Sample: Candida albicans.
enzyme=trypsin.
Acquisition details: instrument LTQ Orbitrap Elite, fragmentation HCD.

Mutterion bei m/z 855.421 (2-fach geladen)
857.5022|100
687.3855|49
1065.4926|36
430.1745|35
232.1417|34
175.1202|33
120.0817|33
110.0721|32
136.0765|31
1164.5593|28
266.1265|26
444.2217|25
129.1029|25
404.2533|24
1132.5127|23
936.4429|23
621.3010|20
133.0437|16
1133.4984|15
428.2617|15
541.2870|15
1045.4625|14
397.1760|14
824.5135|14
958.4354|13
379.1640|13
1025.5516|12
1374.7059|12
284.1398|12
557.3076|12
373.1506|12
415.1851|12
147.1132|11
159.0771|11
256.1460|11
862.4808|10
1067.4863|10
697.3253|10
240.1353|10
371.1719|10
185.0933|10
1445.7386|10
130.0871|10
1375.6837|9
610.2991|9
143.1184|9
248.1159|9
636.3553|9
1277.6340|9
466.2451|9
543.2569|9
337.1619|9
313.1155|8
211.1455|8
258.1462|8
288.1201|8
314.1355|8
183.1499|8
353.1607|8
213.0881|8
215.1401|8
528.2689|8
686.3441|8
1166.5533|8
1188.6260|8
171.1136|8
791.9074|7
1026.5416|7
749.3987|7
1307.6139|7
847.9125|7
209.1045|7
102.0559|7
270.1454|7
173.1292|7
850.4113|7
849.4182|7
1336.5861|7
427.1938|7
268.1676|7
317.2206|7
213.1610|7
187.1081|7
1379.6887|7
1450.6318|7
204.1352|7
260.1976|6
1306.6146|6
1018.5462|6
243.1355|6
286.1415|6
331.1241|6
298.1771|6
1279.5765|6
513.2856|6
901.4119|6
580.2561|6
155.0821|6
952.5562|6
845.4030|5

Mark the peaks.
a1 102.0559, Imm-Y 136.0765, y1 175.1202, b2-H2O 213.0881, y2 232.1417, b3-H2O 314.1355, b4-H2O 415.1851, y4-NH3 427.1938, y4 444.2217, b5-H2O 528.2689, y5 557.3076, y6 686.3441, y7 849.4182, y8 936.4429, y9 1065.4926, y10 1164.5593, y11 1277.6340

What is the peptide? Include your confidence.
ETTTLVESYELPDGR, probability 0.99

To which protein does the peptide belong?
Actin-related protein 2 (ARP2, A0A1D8PTX1), residues 235 to 249.

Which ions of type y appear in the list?
y1, y2, y4, y5, y6, y7, y8, y9, y10 and y11.

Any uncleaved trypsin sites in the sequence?
There are none.

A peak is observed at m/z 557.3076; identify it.
m/z 557.3076, ion y5, the last 5 residues (LPDGR), charge 1+.